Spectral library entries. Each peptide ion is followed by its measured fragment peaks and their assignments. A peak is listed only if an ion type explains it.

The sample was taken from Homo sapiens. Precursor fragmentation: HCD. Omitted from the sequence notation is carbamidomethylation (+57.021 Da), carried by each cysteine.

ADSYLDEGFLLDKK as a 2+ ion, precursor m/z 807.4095
120.08[17.6%][F immonium] 129.10[25.3%][y1-18] 130.09[7.0%][y1-17] 136.08[54.2%][Y immonium]
147.11[12.8%][y1] 159.08[5.5%][a2] 187.07[20.1%][b2] 223.11[25.6%][SY-28 internal]
229.12[6.5%][LD internal] 244.13[6.4%][DK internal] 251.10[17.6%][SY internal] 256.09[19.2%][b3-18]
257.20[5.6%][y2-18] 274.10[36.2%][b3] 275.21[42.0%][y2] 318.18[5.2%][GFL internal]
348.12[10.8%][DSY-18 internal] 366.13[5.9%][DSY internal] 390.24[25.3%][y3] 409.17[19.4%][a4]
419.16[23.8%][b4-18] 437.17[12.8%][b4] 449.17[6.3%][DEGF internal] 479.21[7.3%][DSYL internal]
503.32[23.4%][y4] 522.26[9.3%][a5] 550.25[6.8%][b5] 589.33[11.9%][y10^2+]
616.40[17.7%][y5] 670.86[12.3%][y11^2+] 714.38[27.9%][y12^2+] 763.48[10.6%][y6]
771.89[6.5%][y13^2+] 798.40[7.2%][p-18^2+] 820.49[44.6%][y7] 931.53[8.3%][y8-18]
949.54[35.6%][y8] 1046.55[8.6%][y9-18] 1064.56[100.0%][y9] 1177.65[58.4%][y10]
1340.71[7.6%][y11] 1427.75[6.9%][y12]
Chance of being right: 0.99

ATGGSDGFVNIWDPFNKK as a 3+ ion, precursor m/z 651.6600
120.08[17.3%][F immonium] 129.10[12.3%][y1-18] 130.09[5.6%][y1-17] 145.10[39.3%][a2]
147.11[10.3%][y1] 155.08[10.6%][b2-18] 159.08[5.8%][TG internal] 159.09[10.9%][W immonium]
173.09[27.8%][b2] 212.10[8.1%][b3-18] 243.15[5.6%][NK internal] 275.21[4.9%][y2]
317.11[4.4%][GGSD internal] 317.19[6.1%][y5^2+] 320.12[5.7%][DGF internal] 359.17[5.7%][PFN internal]
389.25[7.8%][y3] 487.27[11.4%][PFNK internal] 616.35[8.2%][y5-17] 630.85[4.6%][y10^2+]
633.37[100.0%][y5] 675.27[7.4%][b8-18] 732.89[12.7%][y12^2+] 733.39[14.2%][y12^2+ M+1]
748.40[20.9%][y6] 790.40[9.9%][y13^2+] 833.92[5.2%][y14^2+] 862.43[8.8%][y15^2+]
882.43[6.0%][y16-17^2+] 890.94[29.9%][y16^2+] 934.48[39.6%][y7] 1047.57[13.4%][y8]
1144.58[6.2%][y9-17] 1161.60[29.7%][y9] 1260.68[11.7%][y10]
Chance of being right: 0.90

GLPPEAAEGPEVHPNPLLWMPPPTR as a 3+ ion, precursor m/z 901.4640
110.07[20.7%][H immonium] 143.12[4.7%][a2] 175.12[8.3%][y1] 195.11[8.0%][PP internal]
199.11[6.2%][PT internal] 211.14[4.8%][LP internal] 212.10[14.5%][PN internal] 227.10[11.8%][PE internal]
235.12[4.5%][HP internal] 237.14[5.3%][VH internal] 298.14[10.9%][PEA internal] 324.16[15.7%][PPE internal]
324.23[4.5%][PLL internal] 373.22[4.1%][y3] 395.20[10.9%][PPEA internal] 422.24[5.8%][PNPL internal]
466.23[12.0%][PPEAA internal] 470.27[10.4%][y4] 498.22[4.3%][PEAAE internal] 535.33[5.4%][PNPLL internal]
550.30[11.1%][y5-17] 567.33[100.0%][y5] 595.27[15.1%][PPEAAE internal] 641.35[4.1%][PLLWM internal]
698.37[31.5%][y6] 844.77[12.6%][y23^3+] 884.45[44.3%][y7] 969.51[6.8%][y17^2+]
997.53[23.1%][y8] 1207.67[36.2%][y10] 1321.72[4.5%][y11] 1418.77[37.3%][y12]
1555.83[6.3%][y13]
Chance of being right: 0.99